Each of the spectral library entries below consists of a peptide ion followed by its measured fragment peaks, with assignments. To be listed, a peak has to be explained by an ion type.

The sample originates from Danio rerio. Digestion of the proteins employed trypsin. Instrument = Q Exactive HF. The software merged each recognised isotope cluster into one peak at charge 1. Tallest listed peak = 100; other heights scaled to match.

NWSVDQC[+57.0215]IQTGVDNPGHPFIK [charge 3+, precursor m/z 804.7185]
187.107: 11 internal-SV
242.150: 8 internal-IQ
244.093: 14 internal-DQ
260.197: 14 y2
273.135: 100 a2
283.118: 8 b2-H2O
284.103: 28 b2-NH3
301.129: 47 b2
370.148: 28 b3-H2O
388.162: 9 b3
402.180: 8 internal-QC[+57.0215]I
404.124: 13 internal-DQC[+57.0215]
469.221: 8 b4-H2O
504.320: 76 y4
632.335: 12 y12-H2O++
795.455: 66 y7
909.493: 32 y8
963.469: 16 y17++
1024.519: 44 y9
1123.595: 22 y10
1180.609: 47 y11
1281.655: 53 y12
1391.700: 27 y13-H2O
1409.717: 33 y13
2093.987: 9 y19-H2O
Estimated probability: 0.99